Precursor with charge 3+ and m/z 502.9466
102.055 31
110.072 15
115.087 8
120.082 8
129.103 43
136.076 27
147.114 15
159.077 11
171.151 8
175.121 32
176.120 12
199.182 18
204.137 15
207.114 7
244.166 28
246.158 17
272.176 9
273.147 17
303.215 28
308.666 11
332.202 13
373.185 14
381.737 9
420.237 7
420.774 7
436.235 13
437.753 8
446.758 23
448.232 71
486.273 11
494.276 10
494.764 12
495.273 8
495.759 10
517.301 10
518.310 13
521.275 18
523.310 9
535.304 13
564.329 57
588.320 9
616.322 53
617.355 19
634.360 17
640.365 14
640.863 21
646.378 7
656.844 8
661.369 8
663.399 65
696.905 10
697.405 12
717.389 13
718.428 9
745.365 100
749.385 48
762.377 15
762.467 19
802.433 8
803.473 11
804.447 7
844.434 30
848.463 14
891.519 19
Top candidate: RQYPAEVVNFRK
Estimated confidence: 99%
Other contenders: none
Modifications: none; Calculated monoisotopic mass: 1505.8103 Da; From protein: ATP-grasp 4 super protein (DEACI_2861, A0A8S0X6B1); Position in protein: 162-173; Organism: Acididesulfobacillus acetoxydans; Observed mass: 1505.818 Da; Residues whose order the peaks leave open: R1-Y3, N9-F10
Peak annotations:
b6 745.37
b3 448.23
y5 663.40
y4 564.33
b5 616.32
y1-H2O 129.10
Imm-E 102.06
b7 844.43
y2 303.22
Imm-Y 136.08
y7 891.52
y6 762.47
b4 2+ 273.15
y1 147.11
b6 2+ 373.19
y5 2+ 332.20
b5 2+ 308.67
y6 2+ 381.74
Imm-F 120.08
a3 420.24
y5-NH3 646.38

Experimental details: Organism: Acididesulfobacillus acetoxydans. Acididesulfobacillus acetoxydans, an acidophilic sulfate reducer, was grown with nitrate or sulfate as electron acceptor to find enzymes of dissimilatory nitrate reduction to ammonium. Comparative proteomics of four biological replicates per condition was performed. Conditions of this sample: strain: DSM 29876; material: cells; medium: anoxic basal medium with glycerol and yeast extract; time: mid-exponential phase; treatment: nitrate as electron acceptor (20 mM nitrate). Enzymatic digestion was performed using trypsin. The peptide ions were fragmented by HCD; the mass spectrometer was Orbitrap Exploris 480.